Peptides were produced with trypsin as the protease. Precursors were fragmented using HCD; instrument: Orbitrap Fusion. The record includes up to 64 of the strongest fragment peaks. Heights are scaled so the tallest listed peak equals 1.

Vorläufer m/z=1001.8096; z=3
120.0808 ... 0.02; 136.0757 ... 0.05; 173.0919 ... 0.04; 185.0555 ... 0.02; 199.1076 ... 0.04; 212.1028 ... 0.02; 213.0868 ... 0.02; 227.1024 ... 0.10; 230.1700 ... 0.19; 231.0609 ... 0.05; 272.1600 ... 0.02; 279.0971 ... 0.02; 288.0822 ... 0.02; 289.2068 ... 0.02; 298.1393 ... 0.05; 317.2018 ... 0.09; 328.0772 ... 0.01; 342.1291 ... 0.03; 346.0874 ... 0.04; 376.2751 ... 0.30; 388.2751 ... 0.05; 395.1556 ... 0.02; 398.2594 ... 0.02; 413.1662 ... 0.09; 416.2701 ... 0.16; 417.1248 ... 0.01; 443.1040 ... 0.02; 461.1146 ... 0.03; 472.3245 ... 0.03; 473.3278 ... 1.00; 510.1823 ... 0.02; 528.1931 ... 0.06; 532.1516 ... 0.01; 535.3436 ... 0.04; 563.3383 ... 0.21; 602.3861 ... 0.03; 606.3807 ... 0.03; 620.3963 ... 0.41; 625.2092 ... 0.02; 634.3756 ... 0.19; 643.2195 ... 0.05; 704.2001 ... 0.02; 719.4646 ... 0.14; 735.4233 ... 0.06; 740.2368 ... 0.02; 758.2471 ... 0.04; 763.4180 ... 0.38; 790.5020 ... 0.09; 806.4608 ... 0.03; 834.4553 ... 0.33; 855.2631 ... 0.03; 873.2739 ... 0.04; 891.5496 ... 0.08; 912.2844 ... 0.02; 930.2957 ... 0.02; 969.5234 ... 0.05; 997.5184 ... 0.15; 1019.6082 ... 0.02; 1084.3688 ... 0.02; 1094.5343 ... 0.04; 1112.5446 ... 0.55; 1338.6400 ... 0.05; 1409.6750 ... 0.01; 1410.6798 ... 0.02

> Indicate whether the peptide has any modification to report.
Yes, this peptide has a TMT 6/10/11-plex tag on the N-terminus and a TMT 6/10/11-plex tag on K24.

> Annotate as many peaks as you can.
376.28 is y1, 473.33 is y2, 620.40 is y3, 719.46 is y4, 790.50 is y5, 891.55 is y6, 1019.61 is y8, 317.20 is b1, 416.27 is b2, 563.34 is b3, 634.38 is b4, 763.42 is b5, 834.46 is b6, 997.52 is b7, 1112.54 is b8, 1338.64 is b10, 1409.68 is b11, 602.39 is y3-H2O, 398.26 is b2-H2O, 1094.53 is b8-H2O, 289.21 is a1, 388.28 is a2, 535.34 is a3, 606.38 is a4, 735.42 is a5, 806.46 is a6, 969.52 is a7, 173.09 is int AT, 199.11 is int PE-CO, 213.09 is int DP, 227.10 is int PE, 231.06 is int DD, 272.16 is int TAV, 279.10 is int YD, 288.08 is int DDG, 298.14 is int PEA, 342.13 is int DPE, 346.09 is int DDD, 413.17 is int DPEA, 417.12 is int ADDD, 461.11 is int DDDD, 528.19 is int PEADD, 643.22 is int PEADDD, 120.08 is imm F, 136.08 is imm Y, 230.17 is cleaved tag, 1410.68 is b11 13C

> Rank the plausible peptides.
(+229.16)-SVFAEAYDPEADDDDDGATAVFPK(+229.16) (99%)

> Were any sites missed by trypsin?
Missed cleavages: none.

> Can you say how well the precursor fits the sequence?
The computed m/z is 1001.8098; the error is therefore -0.2 ppm.

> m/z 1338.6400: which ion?
m/z 1338.6400 is labelled b10, which refers to the first 10 residues (SVFAEAYDPE), charge 1+.

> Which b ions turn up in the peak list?
b1, b2, b3, b4, b5, b6, b7, b8, b10 and b11.